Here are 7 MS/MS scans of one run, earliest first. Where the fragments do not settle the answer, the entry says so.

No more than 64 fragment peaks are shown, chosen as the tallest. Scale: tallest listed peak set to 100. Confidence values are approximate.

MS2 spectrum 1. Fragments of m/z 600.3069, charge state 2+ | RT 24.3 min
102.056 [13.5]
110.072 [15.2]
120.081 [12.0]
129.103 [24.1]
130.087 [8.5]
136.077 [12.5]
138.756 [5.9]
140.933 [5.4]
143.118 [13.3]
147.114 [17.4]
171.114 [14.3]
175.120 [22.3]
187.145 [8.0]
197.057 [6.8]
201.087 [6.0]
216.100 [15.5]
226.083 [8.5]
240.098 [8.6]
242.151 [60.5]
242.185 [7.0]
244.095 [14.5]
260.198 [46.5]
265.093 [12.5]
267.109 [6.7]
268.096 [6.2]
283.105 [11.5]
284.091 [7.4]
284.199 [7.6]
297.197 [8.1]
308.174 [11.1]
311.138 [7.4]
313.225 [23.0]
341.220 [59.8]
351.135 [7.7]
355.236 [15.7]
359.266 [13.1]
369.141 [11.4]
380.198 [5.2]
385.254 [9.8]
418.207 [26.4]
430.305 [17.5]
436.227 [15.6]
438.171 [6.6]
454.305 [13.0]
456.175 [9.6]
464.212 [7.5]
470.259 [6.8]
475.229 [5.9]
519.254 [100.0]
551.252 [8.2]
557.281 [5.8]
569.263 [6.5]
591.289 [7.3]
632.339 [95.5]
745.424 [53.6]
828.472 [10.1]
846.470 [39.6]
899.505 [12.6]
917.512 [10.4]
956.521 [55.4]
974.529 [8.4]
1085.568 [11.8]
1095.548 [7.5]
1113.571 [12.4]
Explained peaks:
* 102.056 = imm. E
* 175.120 = y1
* 216.100 = internal-TGG
* 226.083 = b2
* 240.098 = internal-E(-h2o)GA
* 244.095 = internal-GGE
* 265.093 = b3-H2O
* 283.105 = b3
* 418.207 = y4
* 519.254 = y5
* 551.252 = b6-NH3
* 632.339 = y6
* 745.424 = y7
* 846.470 = y8
* 899.505 = y9-H2O
* 917.512 = y9
* 956.521 = y10-H2O
* 974.529 = y10
* 1085.568 = y11
Best match: NE(-h2o)GATLITGGER
Chance of being right: 35%
Also possible: NEGAT(-h2o)LITGGER 5%
The site of the modification is ambiguous.
Neutral mass: 1198.599 Da

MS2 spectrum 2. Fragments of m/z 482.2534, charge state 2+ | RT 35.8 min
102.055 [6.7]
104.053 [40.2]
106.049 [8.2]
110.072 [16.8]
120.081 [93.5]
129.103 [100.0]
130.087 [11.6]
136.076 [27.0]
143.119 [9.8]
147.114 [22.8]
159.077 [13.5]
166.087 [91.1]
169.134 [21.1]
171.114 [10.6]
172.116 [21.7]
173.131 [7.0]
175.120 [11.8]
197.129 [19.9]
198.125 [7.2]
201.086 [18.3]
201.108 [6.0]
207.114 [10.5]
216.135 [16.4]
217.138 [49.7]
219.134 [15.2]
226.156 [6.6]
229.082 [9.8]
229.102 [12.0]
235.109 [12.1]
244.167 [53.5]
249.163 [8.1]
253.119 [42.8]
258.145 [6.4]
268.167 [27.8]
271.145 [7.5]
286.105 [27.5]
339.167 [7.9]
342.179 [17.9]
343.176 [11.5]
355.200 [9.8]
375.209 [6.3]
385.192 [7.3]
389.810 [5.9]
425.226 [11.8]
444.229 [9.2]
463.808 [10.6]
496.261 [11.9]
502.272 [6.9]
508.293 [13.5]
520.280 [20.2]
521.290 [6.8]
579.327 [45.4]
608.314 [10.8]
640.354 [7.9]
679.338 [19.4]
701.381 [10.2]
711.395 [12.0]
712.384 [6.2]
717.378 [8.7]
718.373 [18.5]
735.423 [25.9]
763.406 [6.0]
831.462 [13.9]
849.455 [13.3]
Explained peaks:
* 104.053 = imm. M
* 120.081 = imm. F
* 166.087 = y1
* 198.125 = b2-H2O
* 216.135 = b2
* 235.109 = y2-H2O
* 253.119 = y2
* 258.145 = internal-VAS
* 268.167 = internal-PVA
* 271.145 = b5 2+
* 355.200 = internal-PVAS
* 425.226 = internal-PMPV
* 444.229 = b4
* 496.261 = internal-PMPVA
* 502.272 = y5-H2O
* 520.280 = y5
* 640.354 = b6
* 711.395 = b7
Best match: SKPMPVASF
Chance of being right: 98%
Modifications: none | Neutral mass: 962.492 Da | Cleavage: one end was not made by the enzyme

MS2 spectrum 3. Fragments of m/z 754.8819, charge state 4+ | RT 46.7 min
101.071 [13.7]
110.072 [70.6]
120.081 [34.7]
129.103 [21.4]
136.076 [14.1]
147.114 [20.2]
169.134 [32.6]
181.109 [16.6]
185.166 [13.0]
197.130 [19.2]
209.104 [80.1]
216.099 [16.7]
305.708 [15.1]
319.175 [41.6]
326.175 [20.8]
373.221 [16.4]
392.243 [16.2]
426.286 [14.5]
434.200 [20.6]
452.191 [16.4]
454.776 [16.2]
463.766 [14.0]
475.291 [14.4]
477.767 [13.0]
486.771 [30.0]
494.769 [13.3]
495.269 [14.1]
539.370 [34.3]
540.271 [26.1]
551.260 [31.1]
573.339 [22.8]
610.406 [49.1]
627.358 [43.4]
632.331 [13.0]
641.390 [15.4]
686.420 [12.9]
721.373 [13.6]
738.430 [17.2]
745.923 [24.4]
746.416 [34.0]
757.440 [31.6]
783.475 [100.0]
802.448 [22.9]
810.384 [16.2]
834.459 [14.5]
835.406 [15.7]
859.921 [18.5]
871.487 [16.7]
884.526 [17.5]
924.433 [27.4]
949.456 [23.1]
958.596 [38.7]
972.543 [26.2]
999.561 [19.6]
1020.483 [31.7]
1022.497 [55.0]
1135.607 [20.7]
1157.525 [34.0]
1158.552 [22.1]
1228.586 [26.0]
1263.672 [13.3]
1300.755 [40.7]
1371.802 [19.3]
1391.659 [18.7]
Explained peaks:
* 110.072 = imm. H
* 136.076 = imm. Y
* 305.708 = b6 2+
* 319.175 = y3
* 326.175 = internal-PVE
* 426.286 = b4
* 434.200 = y4
* 477.767 = b9-H2O 2+
* 486.771 = b9 2+
* 539.370 = b5
* 540.271 = internal-PVEVD
* 610.406 = b6
* 757.440 = b7
* 810.384 = y15 2+
* 835.406 = y8
* 859.921 = y16 2+
* 871.487 = b8
* 924.433 = y17 2+
* 949.456 = y9
* 972.543 = b9
* 1020.483 = y10
* 1022.497 = y19 2+
* 1157.525 = y11
* 1228.586 = y12
* 1391.659 = y13
Best match: RLGVIAM(ox)NTPVEVDIYAHANSTNVN(deam)GSR with an M+1 precursor
Chance of being right: 55%
Neutral mass: 3015.498 Da (M+1 peak)

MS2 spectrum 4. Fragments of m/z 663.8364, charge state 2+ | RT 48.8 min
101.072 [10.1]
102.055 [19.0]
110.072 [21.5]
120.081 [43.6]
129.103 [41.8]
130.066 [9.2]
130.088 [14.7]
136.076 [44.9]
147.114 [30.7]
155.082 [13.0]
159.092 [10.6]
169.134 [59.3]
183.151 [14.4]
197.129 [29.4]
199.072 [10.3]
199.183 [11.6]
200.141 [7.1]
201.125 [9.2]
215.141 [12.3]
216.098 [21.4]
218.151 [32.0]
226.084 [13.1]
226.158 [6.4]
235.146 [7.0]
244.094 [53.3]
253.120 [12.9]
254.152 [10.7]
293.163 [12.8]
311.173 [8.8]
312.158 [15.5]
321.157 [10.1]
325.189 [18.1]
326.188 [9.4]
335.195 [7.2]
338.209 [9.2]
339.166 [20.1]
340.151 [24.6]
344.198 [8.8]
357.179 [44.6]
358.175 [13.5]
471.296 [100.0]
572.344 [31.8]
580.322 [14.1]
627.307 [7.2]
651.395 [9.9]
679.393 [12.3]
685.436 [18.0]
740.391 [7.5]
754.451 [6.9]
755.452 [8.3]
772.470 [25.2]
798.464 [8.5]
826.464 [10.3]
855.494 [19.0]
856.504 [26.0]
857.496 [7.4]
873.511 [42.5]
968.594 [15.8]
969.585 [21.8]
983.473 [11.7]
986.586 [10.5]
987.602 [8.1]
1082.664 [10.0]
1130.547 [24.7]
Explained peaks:
* 101.072 = imm. Q
* 102.055 = imm. E
* 120.081 = imm. F
* 129.103 = y1-H2O
* 130.088 = y1-NH3
* 136.076 = imm. Y
* 147.114 = y1
* 169.134 = a2
* 197.129 = b2
* 326.188 = b3-H2O
* 335.195 = y3
* 344.198 = b3
* 357.179 = internal-QDL
* 627.307 = y5
* 740.391 = y6
* 983.473 = y8
* 1130.547 = y9
Best match: PVFQDLYESTK
Chance of being right: 99%
Modifications: none | Neutral mass: 1325.658 Da

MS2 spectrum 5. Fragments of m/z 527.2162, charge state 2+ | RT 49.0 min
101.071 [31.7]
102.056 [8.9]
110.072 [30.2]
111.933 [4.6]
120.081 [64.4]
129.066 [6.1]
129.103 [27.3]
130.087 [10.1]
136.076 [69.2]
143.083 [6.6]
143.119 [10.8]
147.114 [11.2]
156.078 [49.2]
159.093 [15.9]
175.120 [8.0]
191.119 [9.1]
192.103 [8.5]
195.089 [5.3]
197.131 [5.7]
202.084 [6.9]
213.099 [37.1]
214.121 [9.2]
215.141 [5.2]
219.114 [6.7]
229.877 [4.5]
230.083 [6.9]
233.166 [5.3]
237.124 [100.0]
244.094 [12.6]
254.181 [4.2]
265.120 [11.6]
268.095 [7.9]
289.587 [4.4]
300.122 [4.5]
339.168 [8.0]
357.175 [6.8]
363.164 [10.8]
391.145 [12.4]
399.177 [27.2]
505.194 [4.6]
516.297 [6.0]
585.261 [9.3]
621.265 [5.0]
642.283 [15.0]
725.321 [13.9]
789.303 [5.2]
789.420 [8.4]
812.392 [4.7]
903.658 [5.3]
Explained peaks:
* 110.072 = imm. H
* 136.076 = imm. Y
* 156.078 = y1
* 159.093 = imm. W
* 195.089 = y2-H2O
* 213.099 = y2
* 237.124 = a2
* 265.120 = b2
* 391.145 = internal-M(ox)GW
* 399.177 = y3
* 585.261 = y4
* 642.283 = y5
* 725.321 = y6-CH4SO
Best match: TYM(ox)GWWGH
Chance of being right: 99%
Modifications: oxidation on M3 | Neutral mass: 1052.418 Da | Cleavage: one end was not made by the enzyme

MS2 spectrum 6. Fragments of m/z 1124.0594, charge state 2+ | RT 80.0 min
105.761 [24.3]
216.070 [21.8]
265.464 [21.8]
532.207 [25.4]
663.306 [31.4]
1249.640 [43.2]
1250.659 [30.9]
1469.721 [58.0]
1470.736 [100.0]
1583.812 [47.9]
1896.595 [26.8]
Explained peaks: no assignments
Best match: none found
Neutral mass: 2246.104 Da

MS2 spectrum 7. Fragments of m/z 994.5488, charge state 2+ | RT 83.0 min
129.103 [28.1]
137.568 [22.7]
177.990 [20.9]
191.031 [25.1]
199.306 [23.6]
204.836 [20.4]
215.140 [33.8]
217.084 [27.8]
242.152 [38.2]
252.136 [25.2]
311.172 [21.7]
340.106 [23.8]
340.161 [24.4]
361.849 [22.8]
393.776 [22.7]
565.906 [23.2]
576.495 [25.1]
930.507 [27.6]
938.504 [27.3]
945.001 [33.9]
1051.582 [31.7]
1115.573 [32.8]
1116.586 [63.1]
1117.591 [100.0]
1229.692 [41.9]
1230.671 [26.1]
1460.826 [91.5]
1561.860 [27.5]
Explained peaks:
* 311.172 = b4
* 1117.591 = y10
* 1230.671 = y11
Best match: AAAPTVVFLDELDSIAKAR with an M+1 precursor
Chance of being right: 60%
Neutral mass: 1987.083 Da (M+1 peak)

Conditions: Organism(s): Saccharomyces cerevisiae. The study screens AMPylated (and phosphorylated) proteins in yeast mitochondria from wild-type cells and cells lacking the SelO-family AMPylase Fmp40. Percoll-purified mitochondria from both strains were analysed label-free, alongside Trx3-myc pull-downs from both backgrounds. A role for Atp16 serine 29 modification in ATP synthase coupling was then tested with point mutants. Proteolytic enzyme: trypsin. Fragmentation was carried out by HCD.